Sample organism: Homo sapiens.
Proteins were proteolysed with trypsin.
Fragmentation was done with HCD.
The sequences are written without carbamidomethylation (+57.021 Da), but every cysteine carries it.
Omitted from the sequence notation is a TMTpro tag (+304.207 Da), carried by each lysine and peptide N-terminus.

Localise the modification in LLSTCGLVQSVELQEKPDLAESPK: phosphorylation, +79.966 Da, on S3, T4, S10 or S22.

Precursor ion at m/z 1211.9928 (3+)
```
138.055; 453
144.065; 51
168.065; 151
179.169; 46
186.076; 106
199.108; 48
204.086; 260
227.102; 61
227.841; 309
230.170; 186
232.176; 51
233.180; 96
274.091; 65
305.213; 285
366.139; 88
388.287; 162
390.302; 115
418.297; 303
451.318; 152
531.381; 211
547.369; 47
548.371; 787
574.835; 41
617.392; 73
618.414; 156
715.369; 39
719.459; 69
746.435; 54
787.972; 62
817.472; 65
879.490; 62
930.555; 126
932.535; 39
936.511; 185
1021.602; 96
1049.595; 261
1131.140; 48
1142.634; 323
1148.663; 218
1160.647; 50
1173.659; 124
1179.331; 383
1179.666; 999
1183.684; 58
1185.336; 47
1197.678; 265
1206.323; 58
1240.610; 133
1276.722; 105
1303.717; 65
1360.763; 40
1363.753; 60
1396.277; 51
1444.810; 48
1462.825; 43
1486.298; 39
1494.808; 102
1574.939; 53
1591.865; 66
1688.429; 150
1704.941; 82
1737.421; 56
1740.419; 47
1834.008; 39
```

Placement on S22 fits b16²⁺ at 1197.678, y8 at 1240.610 and b12 at 1591.865; placement on S10 does not. For b7 at 1049.595, b8 at 1148.663 and b16²⁺ at 1197.678, S22 gives a match and placement on T4 gives none. A modification at S22 accounts for b7 at 1049.595, b8 at 1148.663 and b16²⁺ at 1197.678, whereas one at S3 does not. Position of the modification: S22. Written out: LLSTCGLVQSVELQEKPDLAES[+79.9663]PK.

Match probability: 99%
Interpreted peaks:
mz,ion
451.32,y1
548.37,y2
715.37,y3
1240.61,y8
418.30,b1
531.38,b2
618.41,b3
719.46,b4
879.49,b5
936.51,b6
1049.60,b7
1148.66,b8
1276.72,b9
1363.75,b10
1462.83,b11
1591.87,b12
1704.94,b13
1197.68,b16²⁺
1303.72,b18²⁺
617.39,y3-H3PO4
746.44,y4-H3PO4
817.47,y5-H3PO4
930.56,y6-H3PO4
1142.63,y8-H3PO4
1574.94,y9-H3PO4
787.97,y9-H3PO4²⁺
1444.81,b11-H2O
1494.81,b22-H3PO4²⁺
390.30,a1
1021.60,a7
1179.33,prec-H3PO4³⁺
1206.32,prec-NH3³⁺
305.21,whole tag
1179.67,prec-H3PO4³⁺ iso1